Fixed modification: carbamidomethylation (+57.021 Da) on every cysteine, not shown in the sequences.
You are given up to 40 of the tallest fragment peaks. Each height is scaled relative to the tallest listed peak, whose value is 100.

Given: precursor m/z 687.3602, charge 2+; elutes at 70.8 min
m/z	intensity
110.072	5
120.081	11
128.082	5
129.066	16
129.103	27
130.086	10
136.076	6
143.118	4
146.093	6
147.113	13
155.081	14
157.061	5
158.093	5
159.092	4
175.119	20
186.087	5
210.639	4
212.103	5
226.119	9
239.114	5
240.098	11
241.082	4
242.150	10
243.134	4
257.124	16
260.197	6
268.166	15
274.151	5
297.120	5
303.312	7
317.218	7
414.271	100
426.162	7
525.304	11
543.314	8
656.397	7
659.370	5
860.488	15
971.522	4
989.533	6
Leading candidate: AGQQEGFLEPGLK - 99%
Modified residues: none
Elemental formula: C61H96N16O20
Monoisotopic mass: 1372.6987 Da
Precursor error: +5.2 ppm
Protein's organism: Mus musculus
Measured neutral mass: 1372.706 Da
Order taken from the database: A1-G2, G6-F7
Explained peaks:
| m/z | ion |
|---|---|
| 147.113 | y1 |
| 260.197 | y2 |
| 317.218 | y3 |
| 414.271 | y4 |
| 543.314 | y5 |
| 656.397 | y6 |
| 860.488 | y8 |
| 989.533 | y9 |
| 129.066 | b2 |
| 257.124 | b3 |
| 129.103 | y1-H2O |
| 130.086 | y1-NH3 |
| 525.304 | y5-H2O |
| 971.522 | y9-H2O |
| 239.114 | b3-H2O |
| 240.098 | b3-NH3 |
| 155.081 | internal PG |
| 158.093 | internal GQ-CO |
| 186.087 | internal GQ |
| 243.134 | internal LE |
| 268.166 | internal PGL |
| 120.081 | imm F |

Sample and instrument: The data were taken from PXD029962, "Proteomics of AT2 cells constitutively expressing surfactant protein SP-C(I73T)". The specimen is from Mus musculus. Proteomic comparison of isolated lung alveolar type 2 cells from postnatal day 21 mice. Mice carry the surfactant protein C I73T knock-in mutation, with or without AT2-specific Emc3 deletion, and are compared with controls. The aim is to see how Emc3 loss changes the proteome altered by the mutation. AT2 cells isolated, proteins extracted by MPLEx, reduced, alkylated, trypsin digested, C18 desalted; nanoLC (70 cm C18) on Q Exactive HF-X, data-dependent HCD, label-free. Sample details: strain: C57BL/6J; material: isolated lung alveolar type 2 cells; genotype: Sftpc I73T knock-in (I73T/CreERT). Digestion enzyme: trypsin. Fragmentation used: HCD.